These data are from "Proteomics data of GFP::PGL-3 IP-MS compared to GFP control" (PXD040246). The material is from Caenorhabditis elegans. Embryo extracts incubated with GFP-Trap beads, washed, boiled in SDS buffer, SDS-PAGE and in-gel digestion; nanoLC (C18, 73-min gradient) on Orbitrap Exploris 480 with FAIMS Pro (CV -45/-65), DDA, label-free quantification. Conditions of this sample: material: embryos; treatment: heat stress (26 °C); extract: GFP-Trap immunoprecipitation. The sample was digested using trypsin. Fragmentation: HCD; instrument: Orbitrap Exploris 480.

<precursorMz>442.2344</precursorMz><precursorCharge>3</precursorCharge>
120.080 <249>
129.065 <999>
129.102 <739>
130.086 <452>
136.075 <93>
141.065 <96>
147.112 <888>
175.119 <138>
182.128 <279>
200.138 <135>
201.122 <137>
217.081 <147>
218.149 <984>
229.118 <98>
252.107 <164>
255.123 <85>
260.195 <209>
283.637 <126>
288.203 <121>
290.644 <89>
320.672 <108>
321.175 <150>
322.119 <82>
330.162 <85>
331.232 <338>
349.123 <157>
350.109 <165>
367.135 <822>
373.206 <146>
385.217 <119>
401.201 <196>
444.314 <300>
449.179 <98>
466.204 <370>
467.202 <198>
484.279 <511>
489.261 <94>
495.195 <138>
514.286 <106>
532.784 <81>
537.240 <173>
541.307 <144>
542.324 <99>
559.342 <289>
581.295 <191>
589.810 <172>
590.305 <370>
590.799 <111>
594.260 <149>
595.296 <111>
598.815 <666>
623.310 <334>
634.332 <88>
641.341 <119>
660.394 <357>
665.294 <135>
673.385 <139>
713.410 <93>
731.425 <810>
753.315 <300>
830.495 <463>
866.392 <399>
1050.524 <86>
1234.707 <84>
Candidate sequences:
1. GADNHVATDLIAK (confidence 0.99)
Mods: none
Elemental formula: C56H93N17O20
Monoisotopic mass: 1323.6783 Da
Mass error: +2.3 ppm
From protein: Probable uridine-cytidine kinase (B0001.4, Q17413)
Position in protein: 199-211
Precursor neutral mass: 1323.681 Da
Residues whose order the peaks leave open: none
Annotated peaks: b2 129.065; y2 218.149; y1 147.112; internal DNH 367.135; y7 731.425; y1-18 129.102; y11(2+) 598.815; y9(2+) 484.279; y8 830.495; y1-17 130.086; internal DNHV 466.204; y11-17(2+) 590.305; y6 660.394; y3 331.232; y4 444.314; y5 559.342; internal ATDL 401.201; y11-18(2+) 589.810; internal NH 252.107; b6 594.260; internal TD 217.081; y10(2+) 541.307; b5 495.195; y2-17 201.122; b7 665.294; y2-18 200.138; internal DL 229.118; y7-18 713.410; y12(2+) 634.332; internal TDL 330.162; y10-17(2+) 532.784